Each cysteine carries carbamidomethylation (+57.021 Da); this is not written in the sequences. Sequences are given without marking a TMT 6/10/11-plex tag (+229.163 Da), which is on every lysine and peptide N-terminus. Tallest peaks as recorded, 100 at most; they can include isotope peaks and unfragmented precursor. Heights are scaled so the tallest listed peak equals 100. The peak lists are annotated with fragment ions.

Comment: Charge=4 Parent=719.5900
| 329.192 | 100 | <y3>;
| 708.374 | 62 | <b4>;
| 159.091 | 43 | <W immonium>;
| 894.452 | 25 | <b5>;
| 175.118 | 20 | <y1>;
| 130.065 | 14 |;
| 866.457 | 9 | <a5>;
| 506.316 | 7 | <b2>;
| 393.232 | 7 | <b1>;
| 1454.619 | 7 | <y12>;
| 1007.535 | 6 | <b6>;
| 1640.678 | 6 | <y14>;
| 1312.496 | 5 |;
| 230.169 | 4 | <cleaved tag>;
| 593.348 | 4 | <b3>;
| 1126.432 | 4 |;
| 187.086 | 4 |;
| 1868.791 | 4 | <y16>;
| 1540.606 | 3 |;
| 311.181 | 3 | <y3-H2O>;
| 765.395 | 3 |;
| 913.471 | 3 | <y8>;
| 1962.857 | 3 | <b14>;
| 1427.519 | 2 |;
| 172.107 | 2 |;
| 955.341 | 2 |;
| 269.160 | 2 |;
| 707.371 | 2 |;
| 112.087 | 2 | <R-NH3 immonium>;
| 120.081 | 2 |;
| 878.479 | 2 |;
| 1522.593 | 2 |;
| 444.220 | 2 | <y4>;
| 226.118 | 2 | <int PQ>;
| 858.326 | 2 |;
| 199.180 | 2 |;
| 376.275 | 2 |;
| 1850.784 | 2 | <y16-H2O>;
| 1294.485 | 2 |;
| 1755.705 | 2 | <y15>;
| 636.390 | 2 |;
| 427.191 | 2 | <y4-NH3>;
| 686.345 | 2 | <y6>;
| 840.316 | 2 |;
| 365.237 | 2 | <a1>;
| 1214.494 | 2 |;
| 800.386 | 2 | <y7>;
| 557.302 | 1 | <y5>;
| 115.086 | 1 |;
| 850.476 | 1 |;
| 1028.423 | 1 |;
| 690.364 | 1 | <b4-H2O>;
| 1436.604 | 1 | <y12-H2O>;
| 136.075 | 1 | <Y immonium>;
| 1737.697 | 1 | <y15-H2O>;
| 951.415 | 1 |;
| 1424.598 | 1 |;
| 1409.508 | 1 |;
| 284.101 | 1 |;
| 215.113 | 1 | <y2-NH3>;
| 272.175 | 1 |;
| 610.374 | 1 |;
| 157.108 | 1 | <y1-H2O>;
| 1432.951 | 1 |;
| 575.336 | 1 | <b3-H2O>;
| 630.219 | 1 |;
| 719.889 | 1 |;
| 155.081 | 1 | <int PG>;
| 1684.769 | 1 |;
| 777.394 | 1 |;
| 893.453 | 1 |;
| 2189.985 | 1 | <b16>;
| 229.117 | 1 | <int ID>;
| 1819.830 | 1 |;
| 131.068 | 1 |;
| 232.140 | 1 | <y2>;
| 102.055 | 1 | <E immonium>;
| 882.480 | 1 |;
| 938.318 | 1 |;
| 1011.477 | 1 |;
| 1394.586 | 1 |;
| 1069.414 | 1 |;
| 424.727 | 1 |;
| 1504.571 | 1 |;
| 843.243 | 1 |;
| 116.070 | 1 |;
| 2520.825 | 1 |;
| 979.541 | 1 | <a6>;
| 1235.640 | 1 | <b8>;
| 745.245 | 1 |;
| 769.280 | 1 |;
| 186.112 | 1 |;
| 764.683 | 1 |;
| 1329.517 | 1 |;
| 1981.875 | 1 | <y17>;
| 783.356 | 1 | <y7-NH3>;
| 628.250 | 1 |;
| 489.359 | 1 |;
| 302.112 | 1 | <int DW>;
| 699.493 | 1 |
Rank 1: YLSDWIIDGEPQYDLNELDPGR + a potassium ion in place of a proton (+37.956 Da) (site open), probability 90%
Protein match: Dimethylglycine dehydrogenase, mitochondrial (NEMVEDRAFT_v1g243380, A7S7H8)
Protein's organism: Nematostella vectensis
Measured neutral mass: 2874.331 Da

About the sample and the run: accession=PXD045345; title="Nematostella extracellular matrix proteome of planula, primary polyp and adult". Sample origin: Nematostella vectensis. Sample conditions: material: decellularized mesoglea (extracellular matrix). Enzymatic digestion was performed using trypsin. The spectra were recorded on Q Exactive.